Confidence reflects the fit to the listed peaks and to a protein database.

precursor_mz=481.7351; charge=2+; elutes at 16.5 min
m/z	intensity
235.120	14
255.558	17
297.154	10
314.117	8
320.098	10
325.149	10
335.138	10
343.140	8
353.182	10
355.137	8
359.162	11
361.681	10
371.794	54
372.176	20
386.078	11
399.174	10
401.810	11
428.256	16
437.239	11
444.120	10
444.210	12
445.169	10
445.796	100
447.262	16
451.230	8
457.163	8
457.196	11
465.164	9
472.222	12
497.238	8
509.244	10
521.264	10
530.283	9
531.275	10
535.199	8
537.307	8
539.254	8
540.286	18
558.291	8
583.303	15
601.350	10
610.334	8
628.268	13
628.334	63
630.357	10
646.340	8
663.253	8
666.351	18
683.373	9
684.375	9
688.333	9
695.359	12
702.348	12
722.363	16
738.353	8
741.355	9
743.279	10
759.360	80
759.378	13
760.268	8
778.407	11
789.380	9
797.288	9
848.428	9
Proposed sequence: GKELEAMQG (fairly confident, 90%)
Calculated monoisotopic mass: 961.4539 Da; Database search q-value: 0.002; From protein: Glucose/fructose transport protein (CCNA_00857, A0A0H3C6H3); Protein positions: 470-478; Observed mass: 961.456 Da
Peaks accounted for:
b6	628.334
b4	428.256
b7	759.378
b8²⁺	444.210
b3-H2O	297.154
y3	335.138
b7-H2O	741.355
b6-H2O	610.334

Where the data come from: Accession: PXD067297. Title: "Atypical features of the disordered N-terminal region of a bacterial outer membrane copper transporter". Sample origin: Caulobacter vibrioides NA1000. Sample details: strain: NA1000; medium: PYE. Protease: trypsin. The data come from timsTOF Pro.